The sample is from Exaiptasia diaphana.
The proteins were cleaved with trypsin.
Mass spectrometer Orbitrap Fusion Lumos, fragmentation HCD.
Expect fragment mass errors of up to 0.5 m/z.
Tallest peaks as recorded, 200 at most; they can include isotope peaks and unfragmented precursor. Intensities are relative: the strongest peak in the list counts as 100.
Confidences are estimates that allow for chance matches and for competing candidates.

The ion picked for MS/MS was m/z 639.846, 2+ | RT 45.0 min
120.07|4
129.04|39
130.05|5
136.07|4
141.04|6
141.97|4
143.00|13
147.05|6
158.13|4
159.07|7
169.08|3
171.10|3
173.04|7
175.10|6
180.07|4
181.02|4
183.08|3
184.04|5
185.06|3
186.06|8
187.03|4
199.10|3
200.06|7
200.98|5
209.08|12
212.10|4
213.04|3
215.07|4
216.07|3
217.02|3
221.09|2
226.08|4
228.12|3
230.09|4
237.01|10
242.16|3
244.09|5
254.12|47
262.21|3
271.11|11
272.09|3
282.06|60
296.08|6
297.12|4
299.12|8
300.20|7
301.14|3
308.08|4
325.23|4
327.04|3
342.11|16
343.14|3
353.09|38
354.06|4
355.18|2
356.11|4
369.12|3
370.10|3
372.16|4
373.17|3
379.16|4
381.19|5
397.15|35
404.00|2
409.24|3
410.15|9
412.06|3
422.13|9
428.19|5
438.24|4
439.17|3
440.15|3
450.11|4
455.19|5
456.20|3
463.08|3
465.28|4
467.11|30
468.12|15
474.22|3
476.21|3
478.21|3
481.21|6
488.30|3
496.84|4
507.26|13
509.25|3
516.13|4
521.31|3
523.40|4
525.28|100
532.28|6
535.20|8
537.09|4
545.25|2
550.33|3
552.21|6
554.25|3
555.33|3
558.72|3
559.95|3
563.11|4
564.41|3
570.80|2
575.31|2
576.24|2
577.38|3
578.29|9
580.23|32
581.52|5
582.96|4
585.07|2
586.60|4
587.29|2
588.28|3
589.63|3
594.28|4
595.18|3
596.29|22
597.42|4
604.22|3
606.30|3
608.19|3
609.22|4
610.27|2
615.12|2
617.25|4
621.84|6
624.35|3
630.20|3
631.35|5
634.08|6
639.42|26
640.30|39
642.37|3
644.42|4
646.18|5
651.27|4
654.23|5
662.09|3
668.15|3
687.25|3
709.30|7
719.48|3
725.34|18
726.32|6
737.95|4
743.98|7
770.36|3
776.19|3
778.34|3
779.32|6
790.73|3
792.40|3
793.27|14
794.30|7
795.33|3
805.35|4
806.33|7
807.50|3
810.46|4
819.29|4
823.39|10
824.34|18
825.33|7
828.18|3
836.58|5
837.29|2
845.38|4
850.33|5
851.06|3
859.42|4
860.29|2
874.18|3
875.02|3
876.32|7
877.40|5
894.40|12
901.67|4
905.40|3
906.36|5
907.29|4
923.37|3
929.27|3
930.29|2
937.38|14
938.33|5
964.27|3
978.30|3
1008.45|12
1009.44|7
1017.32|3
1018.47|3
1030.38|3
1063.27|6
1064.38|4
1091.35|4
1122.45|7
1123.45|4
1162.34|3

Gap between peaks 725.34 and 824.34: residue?
The gap amounts to 99.00; the matching residue is valine (V) at residue mass 99.07.

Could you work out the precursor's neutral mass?
1277.677 Da, i.e. (m/z − 1.00728) × 2.

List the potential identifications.
[Carbamidomethyl]-VNALVATYQSR, fairly confident, 85%; or something unlisted, doubtful, 15%

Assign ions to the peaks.
y1 175.10 | y5 654.23 | y6 725.34 | y7 824.34 | y8 937.38 | y9 1008.45 | b2 271.11 | b3 342.11 | b4 455.19 | b5 554.25 | y7-H2O 806.33 | b2-NH3 254.12 | b7-NH3 709.30 | a1 129.04 | immonium Y 136.07 | y7-H2O M+1 807.50 | y7 M+1 825.33 | y8 M+1 938.33 | y9 M+1 1009.44